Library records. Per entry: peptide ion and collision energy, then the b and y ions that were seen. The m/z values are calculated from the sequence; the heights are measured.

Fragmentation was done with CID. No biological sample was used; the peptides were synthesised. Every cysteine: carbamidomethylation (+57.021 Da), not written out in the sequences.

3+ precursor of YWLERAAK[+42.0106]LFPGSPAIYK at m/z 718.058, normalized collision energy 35
1320.710, 6.0 <b10>
1173.641, 4.0 <b9>
1092.609, 2.0 <y10>
1060.557, 1.0 <b8>
1003.530, 1.0 <b17^2>
979.525, 6.0 <y9>
921.999, 3.0 <b16^2>
902.012, 4.0 <y16^2>
832.456, 100.0 <y8>
737.896, 1.0 <b12^2>
735.404, 4.0 <y7>
709.385, 3.0 <b11^2>
678.382, 2.0 <y6>
660.859, 49.0 <b10^2>
631.861, 1.0 <y11^2>
591.350, 1.0 <y5>
587.324, 32.0 <b9^2>
530.782, 10.0 <b8^2>
490.266, 3.0 <y9^2>
416.732, 19.0 <y8^2>

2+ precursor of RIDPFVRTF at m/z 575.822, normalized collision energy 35
994.536, 1.0 <y8>
881.452, 1.0 <y7>
766.425, 100.0 <y6>
728.409, 4.0 <b6>
629.341, 2.0 <b5>
493.283, 5.0 <b8^2>
442.759, 7.0 <b7^2>
385.219, 88.0 <b3>
270.192, 2.0 <b2>

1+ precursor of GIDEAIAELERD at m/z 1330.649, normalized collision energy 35
1273.627, 4.0 <y11>
1197.611, 26.0 <b11>
1160.543, 5.0 <y10>
1045.516, 100.0 <y9>
1041.510, 2.0 <b10>
916.473, 31.0 <y8>
912.467, 9.0 <b9>
845.436, 2.0 <y7>
799.383, 2.0 <b8>
732.352, 3.0 <y6>
661.315, 1.0 <y5>
532.273, 14.0 <y4>
486.219, 2.0 <b5>

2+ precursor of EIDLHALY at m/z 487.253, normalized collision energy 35
792.425, 30.8 <b7>
731.372, 19.2 <y6>
679.341, 1.9 <b6>
616.345, 3.8 <y5>
503.261, 7.7 <y4>
396.716, 5.8 <b7^2>
366.202, 7.7 <y3>
340.174, 3.8 <b6^2>
295.165, 5.8 <y2>
243.134, 5.8 <b2>
182.081, 100.0 <y1>